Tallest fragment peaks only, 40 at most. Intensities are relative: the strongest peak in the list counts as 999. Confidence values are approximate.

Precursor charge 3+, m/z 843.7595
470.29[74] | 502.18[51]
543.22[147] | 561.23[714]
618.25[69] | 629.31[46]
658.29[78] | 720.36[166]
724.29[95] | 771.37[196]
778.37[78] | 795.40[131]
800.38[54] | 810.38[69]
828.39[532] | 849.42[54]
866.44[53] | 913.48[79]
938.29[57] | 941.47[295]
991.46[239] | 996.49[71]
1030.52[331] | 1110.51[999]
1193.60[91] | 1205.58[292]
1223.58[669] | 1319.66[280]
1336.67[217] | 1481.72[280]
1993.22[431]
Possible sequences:
1. VAGNGPLGEAEDLLYPGGSFDPLGLA	good, 90%
Formula: C114H173N27O38 | Precursor error: +5.2 ppm | Intensity explained: 61% | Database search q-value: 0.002 | Observed mass: 2528.257 Da | Peptide ends: one end was not made by the enzyme | Order taken from the database: V1-E9, E11-D12, P16-D21, P22-A26
Ion assignments: 470.29 is y5, 561.23 is int(PGGSFD), 778.37 is b9-NH3, 795.40 is b9, 849.42 is b10-NH3, 866.44 is b10, 1030.52 is y11, 1110.51 is b12, 1193.60 is y12, 1205.58 is b13-H2O, 1223.58 is b13, 1319.66 is b14-NH3, 1336.67 is b14, 1481.72 is b15-H2O

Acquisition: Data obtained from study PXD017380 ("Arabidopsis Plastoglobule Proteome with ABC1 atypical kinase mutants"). The analysed material came from Arabidopsis thaliana. Sample conditions: strain: Col-0; time: 2.5 weeks growth; medium: soil, 16 hour photoperiod. The digest was prepared with trypsin. Acquisition was done on Q Exactive.